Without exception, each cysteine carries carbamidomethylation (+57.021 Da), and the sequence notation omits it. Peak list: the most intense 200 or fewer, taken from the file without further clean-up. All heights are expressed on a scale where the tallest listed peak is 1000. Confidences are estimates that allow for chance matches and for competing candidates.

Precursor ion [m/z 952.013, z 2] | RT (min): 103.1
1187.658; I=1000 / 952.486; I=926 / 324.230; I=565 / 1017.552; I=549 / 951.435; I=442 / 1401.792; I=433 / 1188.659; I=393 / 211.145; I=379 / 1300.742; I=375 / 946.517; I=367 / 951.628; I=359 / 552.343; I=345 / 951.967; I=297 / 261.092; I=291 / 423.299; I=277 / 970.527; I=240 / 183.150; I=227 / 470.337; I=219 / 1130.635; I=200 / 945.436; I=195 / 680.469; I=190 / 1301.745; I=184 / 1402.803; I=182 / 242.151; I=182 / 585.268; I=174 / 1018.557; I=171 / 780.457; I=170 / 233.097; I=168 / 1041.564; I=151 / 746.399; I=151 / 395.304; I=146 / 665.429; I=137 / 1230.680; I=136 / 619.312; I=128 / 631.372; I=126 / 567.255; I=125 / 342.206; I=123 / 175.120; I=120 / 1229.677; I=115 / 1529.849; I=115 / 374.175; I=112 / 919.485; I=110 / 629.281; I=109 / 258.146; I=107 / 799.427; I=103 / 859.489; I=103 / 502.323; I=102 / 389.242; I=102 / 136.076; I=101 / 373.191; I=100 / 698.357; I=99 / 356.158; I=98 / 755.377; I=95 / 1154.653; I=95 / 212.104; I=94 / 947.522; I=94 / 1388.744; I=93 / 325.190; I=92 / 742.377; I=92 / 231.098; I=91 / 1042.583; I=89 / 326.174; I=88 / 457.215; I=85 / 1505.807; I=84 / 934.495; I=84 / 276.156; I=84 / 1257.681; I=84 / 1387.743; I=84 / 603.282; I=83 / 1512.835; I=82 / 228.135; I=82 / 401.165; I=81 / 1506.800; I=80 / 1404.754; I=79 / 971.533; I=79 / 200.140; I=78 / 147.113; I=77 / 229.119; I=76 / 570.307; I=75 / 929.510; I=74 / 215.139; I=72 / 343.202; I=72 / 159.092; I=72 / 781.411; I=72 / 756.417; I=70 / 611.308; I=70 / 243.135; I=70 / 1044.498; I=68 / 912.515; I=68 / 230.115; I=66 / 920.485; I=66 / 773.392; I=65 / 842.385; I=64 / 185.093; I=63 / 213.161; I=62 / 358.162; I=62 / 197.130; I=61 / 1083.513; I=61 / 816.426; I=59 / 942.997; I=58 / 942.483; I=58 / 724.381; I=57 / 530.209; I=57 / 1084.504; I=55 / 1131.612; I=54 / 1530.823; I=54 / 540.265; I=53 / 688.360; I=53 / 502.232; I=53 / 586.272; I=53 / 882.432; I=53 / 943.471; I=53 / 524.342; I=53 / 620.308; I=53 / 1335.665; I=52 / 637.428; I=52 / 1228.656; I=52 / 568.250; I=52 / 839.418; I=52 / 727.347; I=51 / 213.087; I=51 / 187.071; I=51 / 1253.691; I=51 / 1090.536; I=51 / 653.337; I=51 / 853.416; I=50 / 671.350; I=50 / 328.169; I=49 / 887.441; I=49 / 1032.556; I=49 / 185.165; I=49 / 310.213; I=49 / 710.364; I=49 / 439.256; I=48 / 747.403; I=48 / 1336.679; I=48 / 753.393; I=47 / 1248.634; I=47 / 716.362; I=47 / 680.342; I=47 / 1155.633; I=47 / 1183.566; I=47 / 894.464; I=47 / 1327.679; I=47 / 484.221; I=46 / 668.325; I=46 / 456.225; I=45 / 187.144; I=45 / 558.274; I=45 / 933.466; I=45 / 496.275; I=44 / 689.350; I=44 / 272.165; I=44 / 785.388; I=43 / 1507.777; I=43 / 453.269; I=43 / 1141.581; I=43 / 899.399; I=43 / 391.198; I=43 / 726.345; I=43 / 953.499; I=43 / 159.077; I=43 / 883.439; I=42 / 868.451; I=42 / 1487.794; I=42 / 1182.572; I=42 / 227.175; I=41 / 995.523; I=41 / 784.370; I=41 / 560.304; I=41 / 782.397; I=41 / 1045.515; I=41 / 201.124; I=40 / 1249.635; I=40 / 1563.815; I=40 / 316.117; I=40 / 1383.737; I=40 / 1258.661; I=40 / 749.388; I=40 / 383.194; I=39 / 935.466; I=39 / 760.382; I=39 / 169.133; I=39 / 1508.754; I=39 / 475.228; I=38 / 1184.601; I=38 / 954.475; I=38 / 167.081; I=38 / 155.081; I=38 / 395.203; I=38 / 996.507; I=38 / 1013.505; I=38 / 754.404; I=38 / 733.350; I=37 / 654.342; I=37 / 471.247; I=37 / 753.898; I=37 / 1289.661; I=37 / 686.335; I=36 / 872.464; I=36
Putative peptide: EMLQTLGLASIDELIEK 99%
Monoisotopic mass: 1902.0020 Da | Explained intensity: 34% | From protein: Glycine dehydrogenase (decarboxylating), mitochondrial (GLDC, P23378) | Neutral mass: 1902.011 Da | Residues whose order the peaks leave open: E1-M2
Ions assigned: 147.113: y1; 276.156: y2; 389.242: y3; 502.323: y4; 631.372: y5; 746.399: y6; 859.489: y7; 946.517: y8; 1017.552: y9; 1130.635: y10; 1187.658: y11; 1300.742: y12; 1401.792: y13; 1529.849: y14; 261.092: b2; 374.175: b3; 502.232: b4; 603.282: b5; 716.362: b6; 773.392: b7; 258.146: y2-H2O; 1512.835: y14-NH3; 756.417: y14-H2O++; 484.221: b4-H2O; 585.268: b5-H2O; 698.357: b6-H2O; 755.377: b7-H2O; 233.097: a2; 942.997: precursor-H2O++; 242.151: int. GLA; 325.190: int. LQT-H2O; 343.202: int. LQT; 358.162: int. IDE; 373.191: int. MLQ; 471.247: int. IDEL; 586.272: b5-H2O M+1; 747.403: y6 M+1; 947.522: y8 M+1; 1018.557: y9 M+1; 1188.659: y11 M+1; 1301.745: y12 M+1; 1402.803: y13 M+1

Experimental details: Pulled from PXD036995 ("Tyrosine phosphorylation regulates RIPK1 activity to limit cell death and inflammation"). Species of origin: Homo sapiens. Experimental condition: strain: HEK293T; material: cells; genotype: overexpression of Flag-tagged human RIPK1; treatment: anti-Flag pull-down of Flag-RIPK1; extract: anti-Flag immunoprecipitate, in-gel tryptic digest. The proteins were cleaved with trypsin. Precursors were fragmented using HCD; instrument: Orbitrap Fusion.